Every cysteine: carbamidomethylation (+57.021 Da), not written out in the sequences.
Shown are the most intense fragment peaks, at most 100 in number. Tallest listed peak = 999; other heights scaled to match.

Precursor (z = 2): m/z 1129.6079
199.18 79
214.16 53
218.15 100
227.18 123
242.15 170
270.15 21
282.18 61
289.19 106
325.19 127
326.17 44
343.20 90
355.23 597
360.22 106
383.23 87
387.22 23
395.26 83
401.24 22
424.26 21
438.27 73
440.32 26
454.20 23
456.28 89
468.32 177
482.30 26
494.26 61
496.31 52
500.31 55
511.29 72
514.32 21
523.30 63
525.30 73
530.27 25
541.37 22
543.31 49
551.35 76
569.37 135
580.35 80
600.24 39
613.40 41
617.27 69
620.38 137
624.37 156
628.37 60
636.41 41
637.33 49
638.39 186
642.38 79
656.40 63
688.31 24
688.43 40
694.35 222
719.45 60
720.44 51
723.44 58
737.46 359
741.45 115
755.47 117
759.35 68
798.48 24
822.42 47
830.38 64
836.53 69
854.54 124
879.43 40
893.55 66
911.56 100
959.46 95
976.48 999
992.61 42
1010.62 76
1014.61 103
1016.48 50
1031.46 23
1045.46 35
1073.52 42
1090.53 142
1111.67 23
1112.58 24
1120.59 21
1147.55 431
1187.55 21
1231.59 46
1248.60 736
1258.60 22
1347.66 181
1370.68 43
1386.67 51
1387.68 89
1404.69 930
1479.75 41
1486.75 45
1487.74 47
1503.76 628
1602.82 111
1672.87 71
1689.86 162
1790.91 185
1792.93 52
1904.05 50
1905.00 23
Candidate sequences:
1. IIQITSVVGVTGNPGQGNYAAAK (0.99)
Matched intensity: 74%; Cleavages seen: 19 of 22; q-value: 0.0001; Precursor neutral mass: 2257.201 Da
Interpreted peaks: a2 199.18 | int(IQ-CO) 214.16 | y2 218.15 | b2 227.18 | int(IQ) 242.15 | y3 289.19 | y4-NH3 343.20 | b3 355.23 | y4 360.22 | int(TSVV) 387.22 | int(ITSV) 401.24 | a4 440.32 | int(PGQGN) 454.20 | int(IQIT) 456.28 | b4 468.32 | a5 541.37 | b5-H2O 551.35 | b5 569.37 | int(PGQGNY) 617.27 | y6 637.33 | b6-H2O 638.39 | b6 656.40 | y7 694.35 | b7-H2O 737.46 | b7 755.47 | y8 822.42 | b8-H2O 836.53 | b8 854.54 | y9 879.43 | b9-H2O 893.55 | b9 911.56 | y10-NH3 959.46 | y10 976.48 | b10-H2O 992.61 | b10 1010.62 | y11 1090.53 | b11 1111.67 | y12 1147.55 | y13 1248.60 | y14 1347.66 | y15-H2O 1386.67 | y15 1404.69 | y16 1503.76 | y17 1602.82 | y18 1689.86 | y19 1790.91

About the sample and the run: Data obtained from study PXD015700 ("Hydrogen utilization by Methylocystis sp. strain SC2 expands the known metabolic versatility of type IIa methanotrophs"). Sample source (organism): Methylocystis hydrogenophila. The sample: strain: SC2; material: cells. Enzyme: trypsin. Mass spectrometer: Q Exactive.